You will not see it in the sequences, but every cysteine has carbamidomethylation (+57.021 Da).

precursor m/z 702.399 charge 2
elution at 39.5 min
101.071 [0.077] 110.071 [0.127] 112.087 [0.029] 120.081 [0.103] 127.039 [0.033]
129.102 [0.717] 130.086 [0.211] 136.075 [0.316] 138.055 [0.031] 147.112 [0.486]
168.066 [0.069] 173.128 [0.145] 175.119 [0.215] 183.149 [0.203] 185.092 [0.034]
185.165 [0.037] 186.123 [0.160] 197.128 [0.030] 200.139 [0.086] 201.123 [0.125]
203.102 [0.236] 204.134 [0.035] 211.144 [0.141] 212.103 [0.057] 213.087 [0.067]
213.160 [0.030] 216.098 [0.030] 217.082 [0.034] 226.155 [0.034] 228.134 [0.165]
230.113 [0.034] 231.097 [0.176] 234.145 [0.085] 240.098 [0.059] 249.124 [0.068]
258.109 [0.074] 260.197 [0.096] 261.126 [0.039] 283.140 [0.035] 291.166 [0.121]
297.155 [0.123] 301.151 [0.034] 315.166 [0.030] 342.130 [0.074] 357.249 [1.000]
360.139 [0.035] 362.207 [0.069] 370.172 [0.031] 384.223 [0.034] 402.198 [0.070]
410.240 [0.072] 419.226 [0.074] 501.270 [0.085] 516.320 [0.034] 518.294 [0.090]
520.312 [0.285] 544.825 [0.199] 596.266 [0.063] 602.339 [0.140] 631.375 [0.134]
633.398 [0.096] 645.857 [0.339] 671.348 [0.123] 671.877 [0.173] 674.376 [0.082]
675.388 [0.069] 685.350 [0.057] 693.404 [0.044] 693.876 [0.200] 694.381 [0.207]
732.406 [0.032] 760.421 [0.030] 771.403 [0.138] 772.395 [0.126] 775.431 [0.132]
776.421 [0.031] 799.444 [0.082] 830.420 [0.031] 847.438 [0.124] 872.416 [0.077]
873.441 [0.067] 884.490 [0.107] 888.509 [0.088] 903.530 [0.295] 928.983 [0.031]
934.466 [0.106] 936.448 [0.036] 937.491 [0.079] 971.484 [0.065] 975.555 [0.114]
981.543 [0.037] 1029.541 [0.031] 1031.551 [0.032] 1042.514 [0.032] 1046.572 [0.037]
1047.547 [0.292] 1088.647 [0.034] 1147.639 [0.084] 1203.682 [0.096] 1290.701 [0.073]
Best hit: ISDGKGNVLYPIK (confidence 99%)
Modifications: none; Bonds covered: 10 of 12; Organism: Nasonia vitripennis; Neutral mass: 1402.783 Da; Residues the ladder does not order: G6-V8
Explained peaks:
- y3, 357.25
- y1-H2O, 129.10
- y1, 147.11
- y12++, 645.86
- imm(Y), 136.08
- y8, 903.53
- b10, 1047.55
- y4, 520.31
- y1-NH3, 130.09
- prec-NH3++ iso1, 694.38
- internal PI-CO, 183.15
- prec-NH3++, 693.88
- y10++, 544.83
- internal GK, 186.12
- a2, 173.13
- internal PI, 211.14
- y11++, 602.34
- b8, 771.40
- b2, 201.12
- b9, 884.49
- y2, 260.20
- y11, 1203.68
- y5, 633.40
- b5, 501.27
- y12, 1290.70
- internal YP, 261.13
- internal VL-CO, 185.17
- y10, 1088.65
- y9++, 516.32
- internal DGK, 301.15
- internal GNVL, 384.22
- b10-H2O, 1029.54
- internal VL, 213.16

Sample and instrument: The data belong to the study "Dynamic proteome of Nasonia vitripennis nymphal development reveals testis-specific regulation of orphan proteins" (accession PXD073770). The material is from Nasonia vitripennis. Enzymatic digestion was performed using trypsin. Measurements were performed with Q Exactive HF as the instrument.